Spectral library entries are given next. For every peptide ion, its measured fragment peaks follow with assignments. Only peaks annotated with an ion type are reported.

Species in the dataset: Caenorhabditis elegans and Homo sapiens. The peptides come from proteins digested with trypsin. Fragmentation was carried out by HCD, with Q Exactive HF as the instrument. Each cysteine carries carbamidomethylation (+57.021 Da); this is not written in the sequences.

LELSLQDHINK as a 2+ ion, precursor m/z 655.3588
	101.072 [335] imm Q
	102.055 [370] imm E
	110.072 [843] imm H
	129.102 [979] y(1)-18
	130.087 [380] y(1)-17
	147.113 [576] y(1)
	215.140 [1000] a(2)
	243.134 [834] b(2)
	261.156 [215] y(2)
	511.300 [138] y(4)
	954.505 [213] y(8)
	1067.583 [146] y(9)
P(correct): 0.99